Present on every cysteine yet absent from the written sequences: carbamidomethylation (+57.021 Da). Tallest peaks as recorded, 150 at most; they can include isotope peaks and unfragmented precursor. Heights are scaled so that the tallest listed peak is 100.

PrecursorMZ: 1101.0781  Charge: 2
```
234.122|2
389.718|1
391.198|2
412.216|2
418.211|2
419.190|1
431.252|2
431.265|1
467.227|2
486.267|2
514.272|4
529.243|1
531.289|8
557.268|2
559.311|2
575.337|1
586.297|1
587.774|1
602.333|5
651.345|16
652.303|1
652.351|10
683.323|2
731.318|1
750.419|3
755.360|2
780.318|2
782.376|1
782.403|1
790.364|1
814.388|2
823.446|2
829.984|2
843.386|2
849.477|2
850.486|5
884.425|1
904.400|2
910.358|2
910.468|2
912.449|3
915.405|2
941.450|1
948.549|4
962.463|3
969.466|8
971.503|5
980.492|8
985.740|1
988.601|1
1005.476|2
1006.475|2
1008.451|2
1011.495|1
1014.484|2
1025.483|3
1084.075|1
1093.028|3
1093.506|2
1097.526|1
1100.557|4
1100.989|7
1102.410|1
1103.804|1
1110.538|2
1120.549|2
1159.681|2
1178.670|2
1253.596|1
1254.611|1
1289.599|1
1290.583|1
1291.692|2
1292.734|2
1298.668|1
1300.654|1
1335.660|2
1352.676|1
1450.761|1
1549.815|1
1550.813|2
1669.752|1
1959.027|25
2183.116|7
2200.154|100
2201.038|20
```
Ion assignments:
431.265,y4
651.345,y6
750.419,y7
849.477,y8
948.549,y9
1291.692,y12
980.492,y18²⁺
683.323,b6
910.468,b8
1025.483,b9
1253.596,b11
1352.676,b12
1550.813,b14
971.503,y18-H2O²⁺
1008.451,b9-NH3
1335.660,b12-NH3
652.351,y6 isotope
Peptide call: LQPESQNLN(deam)EVVVVGYGVQK
Estimated confidence: probable, 85%
Molecular formula: C97H157N25O33 | Matched intensity: 19% | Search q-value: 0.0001 | Organism: Flavobacterium johnsoniae | Measured neutral mass: 2200.142 Da | Order not fixed by the main ion series: L1-Q2, P3-Q6, N7-L8, E10-V11, G15-Y16, G17-K20

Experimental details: Source organism: Flavobacterium johnsoniae. Experimental condition: medium: CYE medium. Enzyme: trypsin. For these measurements the instrument was timsTOF Pro.